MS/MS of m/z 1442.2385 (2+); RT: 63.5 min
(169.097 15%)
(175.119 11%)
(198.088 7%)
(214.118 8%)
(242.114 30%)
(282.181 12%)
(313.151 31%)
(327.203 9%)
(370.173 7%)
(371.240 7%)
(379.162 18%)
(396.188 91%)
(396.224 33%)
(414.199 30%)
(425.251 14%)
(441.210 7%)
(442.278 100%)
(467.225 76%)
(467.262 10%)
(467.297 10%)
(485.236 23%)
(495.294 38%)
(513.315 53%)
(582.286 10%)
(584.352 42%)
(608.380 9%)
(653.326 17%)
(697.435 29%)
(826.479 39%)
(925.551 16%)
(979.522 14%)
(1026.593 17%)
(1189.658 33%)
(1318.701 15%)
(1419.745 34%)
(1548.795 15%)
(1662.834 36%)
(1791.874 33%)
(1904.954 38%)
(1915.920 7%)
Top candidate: [Delta:H(2)C(2)]-TNATAPAINVLENETEYTVELAAPGLR
Confidence: 0.85
Competing matches: none close
Modifications: an acetaldehyde adduct on the N-terminus
Precursor mass error: -1.3 ppm
Intensity explained: 93%
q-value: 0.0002
Observed mass: 2882.462 Da
Order taken from the database: T1-N2, I8-V10, P24-L26
Assigned peaks: {"y4": 442.278, "b4-H2O": 396.188, "b5-H2O": 467.225, "y5": 513.315, "y6": 584.352, "y8": 826.479, "int(PAINV)": 495.294, "y17": 1904.954, "y15": 1662.834, "y13": 1419.745, "y11": 1189.658, "y16": 1791.874, "int(PAIN)": 396.224, "b3": 313.151, "b4": 414.199, "b2": 242.114, "y7": 697.435, "b5": 485.236, "y10": 1026.593, "b7": 653.326, "y9": 925.551, "y14": 1548.795, "y12": 1318.701, "int(AP)": 169.097, "b10": 979.522, "y4-NH3": 425.251, "int(PAI)": 282.181, "y1": 175.119, "b6": 582.286, "int(INV)": 327.203, "int(PAINVL)": 608.380, "a2": 214.118}

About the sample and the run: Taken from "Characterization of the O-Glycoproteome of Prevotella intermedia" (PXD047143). Sample: Prevotella intermedia ATCC 25611 = DSM 20706. Sample details: strain: ATCC 25611. Digest: trypsin. Measured on Orbitrap Fusion Lumos.